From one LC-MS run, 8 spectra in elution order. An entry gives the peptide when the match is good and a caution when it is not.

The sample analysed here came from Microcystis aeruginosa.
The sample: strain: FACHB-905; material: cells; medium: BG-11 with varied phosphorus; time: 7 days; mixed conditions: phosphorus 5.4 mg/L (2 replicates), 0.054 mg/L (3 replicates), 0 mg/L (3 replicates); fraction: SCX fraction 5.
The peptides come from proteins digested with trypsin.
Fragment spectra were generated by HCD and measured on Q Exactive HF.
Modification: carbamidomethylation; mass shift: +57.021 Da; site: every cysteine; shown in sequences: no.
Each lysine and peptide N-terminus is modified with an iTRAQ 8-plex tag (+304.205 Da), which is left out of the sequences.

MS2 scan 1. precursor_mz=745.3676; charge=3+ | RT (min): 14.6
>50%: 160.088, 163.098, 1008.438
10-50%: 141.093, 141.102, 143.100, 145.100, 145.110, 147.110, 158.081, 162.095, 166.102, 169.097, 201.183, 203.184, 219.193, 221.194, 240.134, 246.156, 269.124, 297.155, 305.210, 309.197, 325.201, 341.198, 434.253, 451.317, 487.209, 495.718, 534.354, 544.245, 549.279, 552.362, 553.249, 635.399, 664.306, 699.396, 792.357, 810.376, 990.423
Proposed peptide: EDDQTDPAAGASAM(ox)TK isolated at M+2, probability 0.99
Elemental formula: C77[13C]14H150N24[15N]2O36S
Monoisotopic mass: 2231.0837 Da
Intensity explained: 38%
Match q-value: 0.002
Precursor neutral mass: 2233.081 Da (M+2 peak)
Fragment ions: {"451.32": "y1", "552.36": "y2", "699.40": "y3", "434.25": "b1", "549.28": "b2", "664.31": "b3", "792.36": "b4", "1008.44": "b6", "534.35": "y2-18", "635.40": "y3-64", "341.20": "y3-18^2", "990.42": "b6-18", "240.13": "int. PAA", "297.16": "int. PAAG", "305.21": "whole tag"}

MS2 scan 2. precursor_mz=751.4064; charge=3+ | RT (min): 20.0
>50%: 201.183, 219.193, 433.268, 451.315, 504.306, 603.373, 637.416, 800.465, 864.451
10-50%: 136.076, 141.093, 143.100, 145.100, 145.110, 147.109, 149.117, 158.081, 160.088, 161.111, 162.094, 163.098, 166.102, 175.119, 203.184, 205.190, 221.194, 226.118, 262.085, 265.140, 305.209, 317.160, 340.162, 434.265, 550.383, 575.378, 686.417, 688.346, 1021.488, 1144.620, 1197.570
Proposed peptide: QAVM(ox)NPQNTFYSVK isolated at M+1, probability 0.95
Elemental formula: C86[13C]14H159N25[15N]2O29S
Monoisotopic mass: 2250.1928 Da
Intensity explained: 39%
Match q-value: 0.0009
Precursor neutral mass: 2251.197 Da (M+1 peak)
Fragment ions: {"451.32": "y1", "550.38": "y2", "637.42": "y3", "433.27": "b1", "504.31": "b2", "603.37": "b3", "864.45": "b5", "1144.62": "y7-18", "575.38": "a3", "340.16": "int. NPQ", "136.08": "imm Y", "305.21": "whole tag"}

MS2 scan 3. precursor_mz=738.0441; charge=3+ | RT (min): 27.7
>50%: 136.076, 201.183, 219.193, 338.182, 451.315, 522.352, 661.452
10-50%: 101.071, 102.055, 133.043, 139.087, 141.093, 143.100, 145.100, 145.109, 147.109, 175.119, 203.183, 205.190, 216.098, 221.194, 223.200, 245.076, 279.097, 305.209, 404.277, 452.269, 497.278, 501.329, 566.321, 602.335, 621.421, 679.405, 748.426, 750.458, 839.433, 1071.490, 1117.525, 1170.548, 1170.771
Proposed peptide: FNLCYDESQEVAK isolated at M+1, probability 0.99
Elemental formula: C83[13C]14H151N23[15N]2O31S
Monoisotopic mass: 2210.1139 Da
Intensity explained: 37%
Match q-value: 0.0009
Precursor neutral mass: 2211.110 Da (M+1 peak)
Fragment ions: {"451.32": "y1", "522.35": "y2", "621.42": "y3", "750.46": "y4", "566.32": "b2", "679.41": "b3", "839.43": "b4", "1117.53": "b6", "101.07": "imm Q", "102.06": "imm E", "133.04": "imm C(cam)", "136.08": "imm Y", "305.21": "whole tag"}

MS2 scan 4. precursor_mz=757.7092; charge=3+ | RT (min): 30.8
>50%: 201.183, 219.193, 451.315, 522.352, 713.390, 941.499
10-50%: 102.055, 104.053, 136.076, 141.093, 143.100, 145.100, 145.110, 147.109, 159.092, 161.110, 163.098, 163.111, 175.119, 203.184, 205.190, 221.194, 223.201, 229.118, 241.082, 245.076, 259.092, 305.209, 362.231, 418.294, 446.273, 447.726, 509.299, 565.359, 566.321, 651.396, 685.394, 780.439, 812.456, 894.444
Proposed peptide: GFGFVEMSSDEEEAK isolated at M+1, probability 0.99
Elemental formula: C85[13C]14H152N22[15N]2O34S
Monoisotopic mass: 2269.1034 Da
Intensity explained: 47%
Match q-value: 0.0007
Precursor neutral mass: 2270.106 Da (M+1 peak)
Fragment ions: {"451.32": "y1", "522.35": "y2", "651.40": "y3", "780.44": "y4", "362.23": "b1", "509.30": "b2", "566.32": "b3", "713.39": "b4", "812.46": "b5", "941.50": "b6", "685.39": "a4", "102.06": "imm E", "104.05": "imm M", "305.21": "whole tag"}

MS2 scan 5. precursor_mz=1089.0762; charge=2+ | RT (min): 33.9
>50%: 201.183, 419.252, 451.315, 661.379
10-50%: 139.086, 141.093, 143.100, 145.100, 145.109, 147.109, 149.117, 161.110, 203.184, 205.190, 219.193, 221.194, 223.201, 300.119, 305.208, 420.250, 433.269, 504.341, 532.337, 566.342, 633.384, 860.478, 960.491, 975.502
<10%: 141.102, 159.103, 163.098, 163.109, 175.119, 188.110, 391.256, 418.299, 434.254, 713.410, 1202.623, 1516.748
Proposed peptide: NLEPSDIQN(deam)FFDK isolated at M+1, probability 0.75; alternatively NLEPSDIQ(deam)NFFDK isolated at M+1, probability 0.05; alternatively NLEPSDIQNFFDK isolated at M+2, probability 0.05
A deamidated peptide is hard to tell from a heavier isotope of the unmodified one.
Precursor neutral mass: 2176.138 Da (M+1 peak)
Fragment ions for the first candidate: {"451.32": "y1", "566.34": "y2", "713.41": "y3", "860.48": "y4", "975.50": "y5", "419.25": "b1", "532.34": "b2", "661.38": "b3", "960.49": "b6", "391.26": "a1", "504.34": "a2", "633.38": "a3", "300.12": "int. PSD", "305.21": "whole tag"}

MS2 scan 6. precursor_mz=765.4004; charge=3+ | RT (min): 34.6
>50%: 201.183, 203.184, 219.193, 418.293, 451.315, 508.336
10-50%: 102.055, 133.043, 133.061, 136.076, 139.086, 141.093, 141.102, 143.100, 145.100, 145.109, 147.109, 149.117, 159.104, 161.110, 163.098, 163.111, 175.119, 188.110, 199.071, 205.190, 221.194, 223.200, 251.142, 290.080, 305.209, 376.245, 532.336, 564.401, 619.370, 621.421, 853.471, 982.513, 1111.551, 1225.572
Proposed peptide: LNSFSEETGCEILGK isolated at M+2, probability 0.99
Elemental formula: C85[13C]14H162N24[15N]2O33S
Monoisotopic mass: 2291.1929 Da
Intensity explained: 38%
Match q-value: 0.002
Precursor neutral mass: 2293.179 Da (M+2 peak)
Fragment ions: {"451.32": "y1", "508.34": "y2", "621.42": "y3", "418.29": "b1", "532.34": "b2", "619.37": "b3", "853.47": "b5", "982.51": "b6", "1111.55": "b7", "102.06": "imm E", "133.04": "imm C(cam)", "305.21": "whole tag"}

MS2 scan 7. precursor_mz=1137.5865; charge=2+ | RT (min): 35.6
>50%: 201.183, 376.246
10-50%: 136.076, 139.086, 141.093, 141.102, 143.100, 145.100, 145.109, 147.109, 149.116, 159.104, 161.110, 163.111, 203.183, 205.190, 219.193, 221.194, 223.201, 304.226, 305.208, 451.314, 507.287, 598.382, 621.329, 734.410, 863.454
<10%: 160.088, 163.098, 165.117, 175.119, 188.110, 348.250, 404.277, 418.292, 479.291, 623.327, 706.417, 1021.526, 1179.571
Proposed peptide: AMNLETGGTAFYDFK isolated at M+1, probability 0.99
Elemental formula: C89[13C]14H157N23[15N]2O30S
Monoisotopic mass: 2272.1659 Da
Intensity explained: 37%
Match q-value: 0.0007
Precursor neutral mass: 2273.158 Da (M+1 peak)
Fragment ions: {"451.31": "y1", "598.38": "y2", "376.25": "b1", "507.29": "b2", "621.33": "b3", "734.41": "b4", "863.45": "b5", "1021.53": "b7", "348.25": "a1", "479.29": "a2", "706.42": "a4", "136.08": "imm Y"}

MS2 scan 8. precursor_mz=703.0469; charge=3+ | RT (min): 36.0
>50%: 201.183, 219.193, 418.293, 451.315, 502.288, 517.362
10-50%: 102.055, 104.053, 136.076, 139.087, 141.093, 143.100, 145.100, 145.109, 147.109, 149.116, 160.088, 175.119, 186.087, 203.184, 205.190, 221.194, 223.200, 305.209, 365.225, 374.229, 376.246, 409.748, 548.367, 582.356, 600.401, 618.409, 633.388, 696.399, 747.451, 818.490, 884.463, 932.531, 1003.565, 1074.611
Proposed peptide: IVTEANAAFGMNMK isolated at M+2, probability 0.99
Elemental formula: C78[13C]14H153N23[15N]2O26S2
Monoisotopic mass: 2104.1270 Da
Intensity explained: 43%
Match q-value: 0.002
Precursor neutral mass: 2106.119 Da (M+2 peak)
Fragment ions: {"451.32": "y1", "582.36": "y2", "696.40": "y3", "884.46": "y5", "418.29": "b1", "517.36": "b2", "618.41": "b3", "747.45": "b4", "818.49": "b5", "932.53": "b6", "1003.57": "b7", "1074.61": "b8", "600.40": "b3-18", "102.06": "imm E", "104.05": "imm M", "305.21": "whole tag"}